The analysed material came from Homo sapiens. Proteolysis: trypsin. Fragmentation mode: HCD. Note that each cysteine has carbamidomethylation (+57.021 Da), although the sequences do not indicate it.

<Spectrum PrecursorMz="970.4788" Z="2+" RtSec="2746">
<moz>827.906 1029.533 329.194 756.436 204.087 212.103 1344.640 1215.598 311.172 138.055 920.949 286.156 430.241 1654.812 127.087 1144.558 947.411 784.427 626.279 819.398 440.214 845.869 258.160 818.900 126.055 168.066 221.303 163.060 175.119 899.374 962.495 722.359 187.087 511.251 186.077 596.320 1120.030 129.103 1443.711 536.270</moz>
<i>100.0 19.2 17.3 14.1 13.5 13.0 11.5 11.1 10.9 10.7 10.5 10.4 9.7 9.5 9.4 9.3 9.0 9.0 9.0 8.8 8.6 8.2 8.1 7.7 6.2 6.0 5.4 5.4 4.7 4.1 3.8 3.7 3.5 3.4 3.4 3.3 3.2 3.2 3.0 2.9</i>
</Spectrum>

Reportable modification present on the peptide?
No modification to report.

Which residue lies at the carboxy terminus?
R, arginine.

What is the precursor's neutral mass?
1938.943 Da [(m/z − 1.00728) × 2].

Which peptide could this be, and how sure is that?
{"VWPNVEADGSEPTKTPGR": "99%"}

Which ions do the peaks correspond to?
175.12: y(1) | 212.10: int(PN) | 258.16: a(2) | 286.16: b(2) | 311.17: int(PNV) | 329.19: y(3) | 430.24: y(4) | 440.21: int(PNVE) | 511.25: int(PNVEA) | 596.32: b(5) | 626.28: int(PNVEAD) | 722.36: y(14)++ | 756.44: y(7) | 818.90: y(16)-H2O++ | 819.40: y(16)-NH3++ | 827.91: y(16)++ | 920.95: y(17)++ | 1029.53: y(10) | 1144.56: y(11) | 1215.60: y(12) | 1344.64: y(13) | 1443.71: y(14) | 1654.81: y(16)

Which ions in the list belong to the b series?
b2 and b5.

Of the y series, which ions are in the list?
y1, y3, y4, y7, y10, y11, y12, y13, y14, y16 and y17.

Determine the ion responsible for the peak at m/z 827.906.
The signal at m/z 827.906 is annotated y(16)++: the last 16 residues (PNVEADGSEPTKTPGR), charge 2+.